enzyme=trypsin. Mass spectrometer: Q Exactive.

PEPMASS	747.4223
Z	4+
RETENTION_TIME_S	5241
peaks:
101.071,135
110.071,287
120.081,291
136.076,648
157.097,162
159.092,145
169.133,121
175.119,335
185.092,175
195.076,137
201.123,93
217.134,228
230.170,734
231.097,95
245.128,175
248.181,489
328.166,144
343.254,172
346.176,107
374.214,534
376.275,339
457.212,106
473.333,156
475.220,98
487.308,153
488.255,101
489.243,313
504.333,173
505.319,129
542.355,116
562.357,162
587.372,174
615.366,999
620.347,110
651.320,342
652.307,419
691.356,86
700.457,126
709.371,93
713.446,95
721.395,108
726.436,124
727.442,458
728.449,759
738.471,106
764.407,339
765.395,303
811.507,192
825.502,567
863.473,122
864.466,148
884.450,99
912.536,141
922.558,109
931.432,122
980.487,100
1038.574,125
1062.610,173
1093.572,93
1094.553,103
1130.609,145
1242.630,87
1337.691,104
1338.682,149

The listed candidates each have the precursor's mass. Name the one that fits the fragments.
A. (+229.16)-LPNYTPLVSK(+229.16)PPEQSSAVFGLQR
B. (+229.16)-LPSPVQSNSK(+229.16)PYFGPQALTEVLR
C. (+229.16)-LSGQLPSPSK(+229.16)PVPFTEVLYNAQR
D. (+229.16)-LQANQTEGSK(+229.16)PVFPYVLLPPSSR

Chosen: C ((+229.16)-LSGQLPSPSK(+229.16)PVPFTEVLYNAQR). Count the b and y ions that match: 3 for A, 2 for B, 17 for C and 3 for D.

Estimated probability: 99%
Fragment annotation:
- 175.119: y(1)
- 374.214: y(3)
- 488.255: y(4)
- 651.320: y(5)
- 764.407: y(6)
- 863.473: y(7)
- 1093.572: y(9)
- 1337.691: y(11)
- 721.395: y(17)^3
- 343.254: b(1)
- 487.308: b(3)
- 615.366: b(4)
- 728.449: b(5)
- 825.502: b(6)
- 912.536: b(7)
- 727.442: b(10)^2
- 1062.610: b(16)^2
- 587.372: a(4)
- 700.457: a(5)
- 157.097: internal-PS-CO
- 185.092: internal-PS
- 217.134: internal-PF-CO
- 231.097: internal-TE
- 245.128: internal-PF
- 328.166: internal-PFT-H2O
- 346.176: internal-PFT
- 475.220: internal-PFTE
- 726.436: internal-PSPSK(+229.16)
- 738.471: internal-PSK(+229.16)PV
- 101.071: imm(Q)
- 120.081: imm(F)
- 136.076: imm(Y)
- 230.170: whole tag